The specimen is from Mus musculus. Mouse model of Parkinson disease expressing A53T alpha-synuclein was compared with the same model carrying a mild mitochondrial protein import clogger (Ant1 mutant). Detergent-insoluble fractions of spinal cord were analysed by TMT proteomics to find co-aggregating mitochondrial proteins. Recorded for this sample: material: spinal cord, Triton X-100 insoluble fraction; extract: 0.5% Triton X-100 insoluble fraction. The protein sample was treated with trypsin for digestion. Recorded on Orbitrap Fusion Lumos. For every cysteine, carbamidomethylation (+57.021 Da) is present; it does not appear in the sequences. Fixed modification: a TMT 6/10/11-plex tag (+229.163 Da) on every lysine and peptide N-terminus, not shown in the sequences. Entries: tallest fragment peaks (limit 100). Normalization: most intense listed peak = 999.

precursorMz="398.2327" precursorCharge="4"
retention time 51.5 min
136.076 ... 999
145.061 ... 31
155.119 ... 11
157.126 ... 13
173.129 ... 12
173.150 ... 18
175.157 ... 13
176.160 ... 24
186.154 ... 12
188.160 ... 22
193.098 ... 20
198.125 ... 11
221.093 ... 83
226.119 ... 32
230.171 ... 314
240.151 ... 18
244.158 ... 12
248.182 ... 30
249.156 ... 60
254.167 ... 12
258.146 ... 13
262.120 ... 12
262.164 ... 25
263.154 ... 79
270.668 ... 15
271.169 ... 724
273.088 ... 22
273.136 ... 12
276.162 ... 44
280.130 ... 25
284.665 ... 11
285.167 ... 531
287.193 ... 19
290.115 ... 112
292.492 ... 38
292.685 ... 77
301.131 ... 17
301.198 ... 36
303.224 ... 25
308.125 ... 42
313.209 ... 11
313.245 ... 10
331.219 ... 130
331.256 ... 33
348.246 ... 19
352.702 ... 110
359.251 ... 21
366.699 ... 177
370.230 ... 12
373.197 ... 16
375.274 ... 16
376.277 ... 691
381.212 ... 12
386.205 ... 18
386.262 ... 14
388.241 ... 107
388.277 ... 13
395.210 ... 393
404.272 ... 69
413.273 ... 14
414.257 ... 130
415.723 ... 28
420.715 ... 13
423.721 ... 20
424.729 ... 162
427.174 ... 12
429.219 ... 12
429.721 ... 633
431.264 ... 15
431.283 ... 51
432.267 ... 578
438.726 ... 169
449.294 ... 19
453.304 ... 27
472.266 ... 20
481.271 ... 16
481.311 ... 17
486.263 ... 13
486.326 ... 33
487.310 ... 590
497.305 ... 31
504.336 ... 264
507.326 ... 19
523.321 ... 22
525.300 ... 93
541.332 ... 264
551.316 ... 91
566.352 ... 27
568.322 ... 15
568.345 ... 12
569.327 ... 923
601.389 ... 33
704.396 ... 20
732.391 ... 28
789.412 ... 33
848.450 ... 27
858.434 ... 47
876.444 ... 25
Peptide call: TTHYGSLPQK (confidence 0.99)
Elemental formula: C66[13C]8H118N16[15N]2O20
Calculated monoisotopic mass: 1588.8979 Da
Share of listed intensity explained: 78%
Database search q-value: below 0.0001
Source protein: Myelin basic protein (Mbp, P04370)
Precursor neutral mass: 1588.902 Da
Residues whose order the peaks leave open: none
Annotated peaks: 376.277 is y1; 504.336 is y2; 601.389 is y3; 301.198 is y3^2; 331.219 is b1; 432.267 is b2; 569.327 is b3; 285.167 is b3^2; 732.391 is b4; 366.699 is b4^2; 789.412 is b5; 395.210 is b5^2; 876.444 is b6; 438.726 is b6^2; 359.251 is y1-NH3; 486.326 is y2-H2O; 487.310 is y2-NH3; 244.158 is y2-NH3^2; 292.685 is y3-NH3^2; 414.257 is b2-H2O; 551.316 is b3-H2O; 276.162 is b3-H2O^2; 386.205 is b5-H2O^2; 858.434 is b6-H2O; 429.721 is b6-H2O^2; 486.263 is b7-H2O^2; 303.224 is a1; 404.272 is a2; 541.332 is a3; 704.396 is a4; 848.450 is a6; 145.061 is internal-GS; 193.098 is internal-YG-CO; 198.125 is internal-PQ-CO; 221.093 is internal-YG; 226.119 is internal-PQ; 258.146 is internal-GSL; 273.136 is internal-HY-CO; 290.115 is internal-YGS-H2O; 301.131 is internal-HY; 308.125 is internal-YGS; 136.076 is immonium Y; 230.171 is intact tag